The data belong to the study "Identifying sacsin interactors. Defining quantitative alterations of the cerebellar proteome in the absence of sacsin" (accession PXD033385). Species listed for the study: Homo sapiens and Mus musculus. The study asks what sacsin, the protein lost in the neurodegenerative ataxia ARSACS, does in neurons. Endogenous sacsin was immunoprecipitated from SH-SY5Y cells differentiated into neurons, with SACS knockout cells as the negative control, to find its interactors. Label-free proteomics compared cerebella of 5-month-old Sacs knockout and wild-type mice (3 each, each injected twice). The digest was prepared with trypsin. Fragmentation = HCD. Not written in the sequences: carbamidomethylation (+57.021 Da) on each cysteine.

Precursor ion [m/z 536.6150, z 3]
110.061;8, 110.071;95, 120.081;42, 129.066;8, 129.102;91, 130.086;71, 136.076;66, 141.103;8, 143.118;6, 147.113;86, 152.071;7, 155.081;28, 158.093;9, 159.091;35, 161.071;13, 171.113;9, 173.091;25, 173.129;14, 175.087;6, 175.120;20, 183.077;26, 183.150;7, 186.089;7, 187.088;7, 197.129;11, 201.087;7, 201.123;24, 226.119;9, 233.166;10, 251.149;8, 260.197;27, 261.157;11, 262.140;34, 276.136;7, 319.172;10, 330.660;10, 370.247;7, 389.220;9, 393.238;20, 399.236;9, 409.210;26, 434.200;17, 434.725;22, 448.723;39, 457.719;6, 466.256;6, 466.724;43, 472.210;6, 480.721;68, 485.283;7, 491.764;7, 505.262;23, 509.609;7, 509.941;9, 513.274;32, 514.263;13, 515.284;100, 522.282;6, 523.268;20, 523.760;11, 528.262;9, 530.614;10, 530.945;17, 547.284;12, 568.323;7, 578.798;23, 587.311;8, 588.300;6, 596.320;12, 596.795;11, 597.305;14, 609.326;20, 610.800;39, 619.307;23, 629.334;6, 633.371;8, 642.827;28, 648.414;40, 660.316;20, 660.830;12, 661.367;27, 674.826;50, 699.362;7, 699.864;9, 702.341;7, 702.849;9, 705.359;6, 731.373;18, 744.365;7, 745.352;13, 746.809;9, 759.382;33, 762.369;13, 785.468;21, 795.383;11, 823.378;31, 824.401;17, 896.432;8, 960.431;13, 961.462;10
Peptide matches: {"RLENM(+15.99)YHLFQLK": "confident"}
Monoisotopic mass: 1606.8290 Da
Error: -3.6 ppm
Explained intensity: 56%
Cleavages seen: 8 of 11
Source protein: Spectrin beta chain, erythrocytic (Sptb, P15508)
Position in protein: 1677-1688
Neutral mass: 1606.823 Da
Order not fixed by the main ion series: R1-E3, L8-F9
Marked peaks: immonium H at 110.071, immonium F at 120.081, y1-H2O at 129.102, y1-NH3 at 130.086, immonium Y at 136.076, y1 at 147.113, int HL at 251.149, y2 at 260.197, int FQ at 276.136, b5++ at 330.660, y3-H2O at 370.247, int LFQ at 389.220, y6++ at 393.238, b3 at 399.236, y7-NH3++ at 466.256, b7-NH3++ at 472.210, b7++ at 480.721, a4 at 485.283, b4 at 513.274, precursor-CH4SO+++ at 515.284, b8-H2O++ at 528.262, precursor-H2O+++ at 530.614, precursor-NH3+++ at 530.945, b5-CH4SO at 596.320, y9-NH3++ at 596.795, b9++ at 610.800, y5 at 648.414, b5 at 660.316, y10-H2O++ at 660.830, b10++ at 674.826, b11++ at 731.373, b6-CH4SO at 759.382, y6 at 785.468, a6 at 795.383, b6 at 823.378, b7-CH4SO at 896.432, b7 at 960.431